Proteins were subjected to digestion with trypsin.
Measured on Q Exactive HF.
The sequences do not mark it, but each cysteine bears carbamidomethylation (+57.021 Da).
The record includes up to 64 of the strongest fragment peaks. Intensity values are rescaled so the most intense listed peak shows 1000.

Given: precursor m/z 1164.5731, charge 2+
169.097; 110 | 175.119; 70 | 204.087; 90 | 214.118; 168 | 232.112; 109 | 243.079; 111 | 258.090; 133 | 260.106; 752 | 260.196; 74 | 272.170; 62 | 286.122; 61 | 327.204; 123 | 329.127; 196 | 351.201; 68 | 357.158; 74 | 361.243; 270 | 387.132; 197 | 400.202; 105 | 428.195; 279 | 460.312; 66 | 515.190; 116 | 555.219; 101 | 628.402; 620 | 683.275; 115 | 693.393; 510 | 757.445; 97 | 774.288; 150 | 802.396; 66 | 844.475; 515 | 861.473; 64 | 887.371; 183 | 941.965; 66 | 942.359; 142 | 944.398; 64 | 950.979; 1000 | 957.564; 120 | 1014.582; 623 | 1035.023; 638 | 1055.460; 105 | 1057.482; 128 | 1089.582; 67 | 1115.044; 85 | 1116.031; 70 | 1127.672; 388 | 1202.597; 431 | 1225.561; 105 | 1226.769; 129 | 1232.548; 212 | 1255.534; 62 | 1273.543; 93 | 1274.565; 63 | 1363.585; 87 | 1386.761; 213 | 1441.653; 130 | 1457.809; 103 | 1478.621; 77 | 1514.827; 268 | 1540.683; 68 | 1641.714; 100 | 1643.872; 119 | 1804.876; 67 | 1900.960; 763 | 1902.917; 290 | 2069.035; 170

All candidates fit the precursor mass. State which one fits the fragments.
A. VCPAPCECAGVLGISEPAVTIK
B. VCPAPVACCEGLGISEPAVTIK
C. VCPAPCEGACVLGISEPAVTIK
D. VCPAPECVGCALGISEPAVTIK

Choose C, VCPAPCEGACVLGISEPAVTIK.

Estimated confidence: 99%
Annotation: 950.979 y18++, 1900.960 y18, 260.106 b2, 1035.023 y20++, 1014.582 y10, 628.402 y6, 844.475 y8, 1127.672 y11, 428.195 b4, 361.243 y3, 1514.827 y15, 1386.761 y13, 387.132 internal PCE, 329.127 internal CPA, 2069.035 y20, 258.090 internal CP, 957.564 y9, 1643.872 y16, 515.190 internal PCEGA, 169.097 internal PA, 232.112 a2, 400.202 a4, 1457.809 y14, 555.219 internal PAPCE, 757.445 y7, 1115.044 y21++, 260.196 y2, 357.158 b3, 941.965 y18-H2O++, 460.312 y4